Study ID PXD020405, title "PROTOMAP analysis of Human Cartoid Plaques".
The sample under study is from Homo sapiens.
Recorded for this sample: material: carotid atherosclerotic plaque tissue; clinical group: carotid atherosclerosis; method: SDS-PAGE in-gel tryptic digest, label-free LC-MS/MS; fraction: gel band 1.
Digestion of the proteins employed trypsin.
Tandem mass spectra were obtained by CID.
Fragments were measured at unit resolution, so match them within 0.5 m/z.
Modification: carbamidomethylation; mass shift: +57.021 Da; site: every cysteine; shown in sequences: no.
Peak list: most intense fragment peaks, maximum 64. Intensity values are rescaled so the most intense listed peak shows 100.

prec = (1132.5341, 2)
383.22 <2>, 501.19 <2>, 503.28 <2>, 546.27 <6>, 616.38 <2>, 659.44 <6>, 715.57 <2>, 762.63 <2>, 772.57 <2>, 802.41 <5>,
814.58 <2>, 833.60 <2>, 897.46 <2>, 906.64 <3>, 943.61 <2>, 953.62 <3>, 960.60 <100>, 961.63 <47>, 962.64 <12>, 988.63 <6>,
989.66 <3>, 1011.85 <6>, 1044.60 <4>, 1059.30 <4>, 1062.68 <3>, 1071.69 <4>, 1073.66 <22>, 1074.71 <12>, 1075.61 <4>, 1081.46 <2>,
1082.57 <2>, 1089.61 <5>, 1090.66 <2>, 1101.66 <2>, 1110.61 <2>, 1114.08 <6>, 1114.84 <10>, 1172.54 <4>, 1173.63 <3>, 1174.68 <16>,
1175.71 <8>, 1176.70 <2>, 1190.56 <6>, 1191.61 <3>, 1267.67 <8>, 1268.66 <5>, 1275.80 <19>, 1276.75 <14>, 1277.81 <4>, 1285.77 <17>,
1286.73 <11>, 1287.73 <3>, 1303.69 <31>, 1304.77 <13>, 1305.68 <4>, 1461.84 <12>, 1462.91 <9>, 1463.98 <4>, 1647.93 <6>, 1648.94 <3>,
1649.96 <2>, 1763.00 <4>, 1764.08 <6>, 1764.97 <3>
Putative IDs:
1. IQCVDGEWTTLPTCVEQVK as its M+1 isotope | medium
2. IQCVDGEWTTLPTCVEQ[Deamidated]VK | very low
The 1 Da shift has two readings: isotope or deamidation.
Organism: Homo sapiens | Precursor neutral mass: 2263.054 Da (M+1 peak)
Peak identities (best match): {"y4": 503.28, "b5": 616.38, "b7": 802.41, "y8-NH3": 943.61, "y8": 960.60, "y8 isotope": 961.63, "b8": 988.63, "b8 isotope": 989.66, "b9-H2O": 1071.69, "y9": 1073.66, "y9 isotope": 1074.71, "b9": 1089.61, "b9 isotope": 1090.66, "b10-H2O": 1172.54, "y10": 1174.68, "y10 isotope": 1175.71, "b10": 1190.56, "b10 isotope": 1191.61, "y11": 1275.80, "y11 isotope": 1276.75, "b11-H2O": 1285.77, "b11-H2O isotope": 1286.73, "b11": 1303.69, "b11 isotope": 1304.77, "y12": 1461.84, "y12 isotope": 1462.91, "y14": 1647.93, "y14 isotope": 1648.94, "y15": 1763.00}